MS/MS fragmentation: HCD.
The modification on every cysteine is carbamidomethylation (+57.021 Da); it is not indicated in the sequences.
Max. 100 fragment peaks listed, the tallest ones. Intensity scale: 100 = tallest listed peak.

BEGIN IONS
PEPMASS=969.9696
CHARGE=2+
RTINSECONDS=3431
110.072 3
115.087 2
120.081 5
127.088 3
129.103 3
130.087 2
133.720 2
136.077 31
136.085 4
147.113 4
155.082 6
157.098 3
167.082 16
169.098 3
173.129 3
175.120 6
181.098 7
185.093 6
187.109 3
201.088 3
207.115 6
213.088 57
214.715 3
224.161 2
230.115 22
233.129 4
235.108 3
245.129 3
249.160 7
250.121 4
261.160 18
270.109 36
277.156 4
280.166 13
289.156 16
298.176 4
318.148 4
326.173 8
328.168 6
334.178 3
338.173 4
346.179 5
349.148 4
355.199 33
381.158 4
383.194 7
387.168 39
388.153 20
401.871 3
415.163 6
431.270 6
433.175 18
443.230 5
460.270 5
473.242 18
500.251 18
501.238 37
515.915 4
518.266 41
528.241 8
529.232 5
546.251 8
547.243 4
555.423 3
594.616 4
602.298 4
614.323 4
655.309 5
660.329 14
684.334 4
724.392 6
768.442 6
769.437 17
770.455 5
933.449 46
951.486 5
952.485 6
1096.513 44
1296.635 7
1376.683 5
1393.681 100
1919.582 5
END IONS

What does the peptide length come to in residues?
16 residues in total.

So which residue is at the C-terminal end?
Arginine, symbol R.

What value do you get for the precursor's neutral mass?
1937.925 Da, from (m/z − 1.00728) × 2.

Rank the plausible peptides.
YGPDLPSIYPSFTYYR
Certainty: confident, 99%
Also possible: n/a

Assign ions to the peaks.
  175.120 y1+
  501.238 y3+
  602.298 y4+
  933.449 y7+
  1096.513 y8+
  1296.635 y10+
  1393.681 y11+
  318.148 b3+
  433.175 b4+
  546.251 b5+
  415.163 b4-H2O+
  528.241 b5-H2O+
  518.266 a5+
  270.109 internal GPD
  280.166 internal LPS-H2O
  298.176 internal LPS
  326.173 internal PDL
  383.194 internal GPDL
  120.081 Imm-F
  136.077 Imm-Y

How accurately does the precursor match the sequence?
The computed m/z is 969.9673; the error is therefore +2.4 ppm.

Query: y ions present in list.
y1, y3, y4, y7, y8, y10 and y11.

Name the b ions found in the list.
b3, b4 and b5.